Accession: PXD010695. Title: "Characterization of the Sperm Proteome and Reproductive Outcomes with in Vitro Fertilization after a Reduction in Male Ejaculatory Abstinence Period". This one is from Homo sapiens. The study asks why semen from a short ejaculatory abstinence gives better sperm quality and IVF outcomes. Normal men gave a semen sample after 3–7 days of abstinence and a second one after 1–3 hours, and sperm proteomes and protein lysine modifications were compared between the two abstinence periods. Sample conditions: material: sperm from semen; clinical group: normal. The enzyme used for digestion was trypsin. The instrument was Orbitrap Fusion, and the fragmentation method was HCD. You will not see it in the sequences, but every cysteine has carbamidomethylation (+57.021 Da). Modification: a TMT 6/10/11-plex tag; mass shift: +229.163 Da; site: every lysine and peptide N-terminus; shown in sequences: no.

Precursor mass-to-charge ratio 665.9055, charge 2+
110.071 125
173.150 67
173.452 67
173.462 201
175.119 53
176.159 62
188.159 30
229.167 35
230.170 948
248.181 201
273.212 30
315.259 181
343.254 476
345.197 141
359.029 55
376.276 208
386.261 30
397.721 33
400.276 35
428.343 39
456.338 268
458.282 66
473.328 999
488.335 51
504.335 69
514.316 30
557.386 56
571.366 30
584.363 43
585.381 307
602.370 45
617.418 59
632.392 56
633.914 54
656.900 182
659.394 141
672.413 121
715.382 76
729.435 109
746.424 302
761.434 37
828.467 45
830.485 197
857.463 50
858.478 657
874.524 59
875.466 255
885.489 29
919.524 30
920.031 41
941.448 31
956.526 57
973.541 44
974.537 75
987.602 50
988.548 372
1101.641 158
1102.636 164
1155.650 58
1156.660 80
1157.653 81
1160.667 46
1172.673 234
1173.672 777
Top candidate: LLESGEPK - 99%
PTMs: only the fixed ones; Monoisotopic mass: 1329.7910 Da; Error: +4.1 ppm; Explained intensity: 61%; Source protein: Protein EFR3 homolog A (EFR3A, Q14156); Species: Homo sapiens
Annotation: 230.170 = whole tag, 315.259 = a1, 343.254 = b1, 376.276 = y1, 428.343 = a2, 456.338 = b2, 473.328 = y2, 557.386 = a3, 584.363 = y3-H2O, 585.381 = b3, 602.370 = y3, 656.900 = precursor-H2O 2+, 659.394 = y4, 672.413 = b4, 729.435 = b5, 746.424 = y5, 830.485 = a6, 857.463 = y6-H2O, 858.478 = b6, 875.466 = y6, 988.548 = y7